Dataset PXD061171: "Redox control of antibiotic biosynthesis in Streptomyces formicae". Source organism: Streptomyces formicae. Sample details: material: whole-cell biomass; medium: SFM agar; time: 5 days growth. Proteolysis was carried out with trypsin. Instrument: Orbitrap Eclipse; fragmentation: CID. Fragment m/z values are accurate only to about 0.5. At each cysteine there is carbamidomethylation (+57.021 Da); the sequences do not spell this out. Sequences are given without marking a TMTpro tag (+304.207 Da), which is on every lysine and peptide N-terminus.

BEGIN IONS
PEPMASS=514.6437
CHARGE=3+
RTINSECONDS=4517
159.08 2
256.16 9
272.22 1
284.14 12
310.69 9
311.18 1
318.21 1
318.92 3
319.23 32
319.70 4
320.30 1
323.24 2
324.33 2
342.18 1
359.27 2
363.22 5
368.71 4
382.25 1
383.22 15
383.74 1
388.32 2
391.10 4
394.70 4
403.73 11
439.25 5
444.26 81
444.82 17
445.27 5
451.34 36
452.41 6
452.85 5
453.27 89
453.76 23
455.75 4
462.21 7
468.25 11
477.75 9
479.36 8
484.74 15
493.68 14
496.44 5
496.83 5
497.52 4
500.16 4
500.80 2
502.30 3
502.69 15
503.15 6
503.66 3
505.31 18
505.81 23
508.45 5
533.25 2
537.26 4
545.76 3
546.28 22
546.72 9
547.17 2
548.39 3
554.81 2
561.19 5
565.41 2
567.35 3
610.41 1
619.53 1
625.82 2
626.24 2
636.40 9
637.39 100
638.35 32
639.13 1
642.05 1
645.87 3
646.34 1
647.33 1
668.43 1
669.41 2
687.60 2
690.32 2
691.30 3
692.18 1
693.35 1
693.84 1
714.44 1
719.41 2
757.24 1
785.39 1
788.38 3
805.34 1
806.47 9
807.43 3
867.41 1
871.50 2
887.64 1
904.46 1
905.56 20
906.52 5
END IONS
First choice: TIADTVWK (0.90)
Modified residues: only the fixed ones
Formula: C59[13C]14H118N12[15N]4O19
Monoisotopic mass: 1540.9110 Da
Precursor error: -1.1 ppm
Cleavages seen: 3 of 7
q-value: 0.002
Organism: Streptomyces formicae
Neutral mass: 1540.909 Da
Stretches of unproven order: T1-T5
Interpreted peaks: y2 = 637.39, b6(2+) = 453.27, b6-H2O(2+) = 444.26, y1 = 451.34, y2(2+) = 319.23, y2 13C = 638.35, b7(2+) = 546.28, b6 = 905.56, b5(2+) = 403.73, b5 = 806.47, y1 13C = 452.41, b6 13C = 906.52, b5 13C = 807.43